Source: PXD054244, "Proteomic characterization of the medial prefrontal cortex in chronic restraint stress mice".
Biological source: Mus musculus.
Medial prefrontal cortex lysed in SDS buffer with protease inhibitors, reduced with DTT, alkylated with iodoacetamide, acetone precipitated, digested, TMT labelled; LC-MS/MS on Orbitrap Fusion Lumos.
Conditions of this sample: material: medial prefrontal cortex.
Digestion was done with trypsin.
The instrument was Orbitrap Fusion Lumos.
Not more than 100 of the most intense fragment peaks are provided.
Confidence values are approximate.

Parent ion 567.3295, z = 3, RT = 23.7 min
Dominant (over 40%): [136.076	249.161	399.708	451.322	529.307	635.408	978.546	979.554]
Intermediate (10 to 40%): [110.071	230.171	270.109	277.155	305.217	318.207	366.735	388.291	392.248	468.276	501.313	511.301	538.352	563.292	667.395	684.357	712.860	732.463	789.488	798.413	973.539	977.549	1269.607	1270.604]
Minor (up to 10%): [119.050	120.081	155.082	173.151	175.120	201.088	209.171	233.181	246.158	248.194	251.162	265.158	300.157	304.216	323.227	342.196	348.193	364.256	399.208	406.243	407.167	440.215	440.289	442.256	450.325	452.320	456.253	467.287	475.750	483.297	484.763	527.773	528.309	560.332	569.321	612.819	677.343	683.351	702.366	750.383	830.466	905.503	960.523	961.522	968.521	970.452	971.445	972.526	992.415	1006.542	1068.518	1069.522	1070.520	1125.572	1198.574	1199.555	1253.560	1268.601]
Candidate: [+304.2071]-SHPGDLGPPSK[+304.2071]
Confidence: near certain, 99%
Modified residues: a TMTpro tag on the N-terminus and a TMTpro tag on K11; Molecular formula: C63[13C]14H124N16[15N]4O22; Calculated monoisotopic mass: 1698.9550 Da; Precursor mass error: +6.8 ppm; Matched intensity: 42%; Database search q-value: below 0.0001; Protein match: Microtubule-associated serine/threonine-protein kinase 1 (Mast1, Q9R1L5); Taxon: Mus musculus; Measured neutral mass: 1698.967 Da; Order not shown by the fragments: P3-G4
Peak annotations: 399.708 is b(5)++, 529.307 is b(2)+, 635.408 is y(3)+, 451.322 is y(1)+, 270.109 is internal PGD, 732.463 is y(4)+, 392.248 is b(1)+, 305.217 is intact tag, 501.313 is a(2)+, 366.735 is y(4)++, 538.352 is y(2)+, 110.071 is imm. H, 798.413 is b(5)+, 318.207 is y(3)++, 511.301 is b(2)-H2O+, 789.488 is y(5)+, 342.196 is b(4)++, 484.763 is b(7)++, 456.253 is b(6)++, 265.158 is b(2)++, 440.215 is internal PGDLG, 968.521 is b(7)+, 364.256 is a(1)+, 407.167 is internal HPGD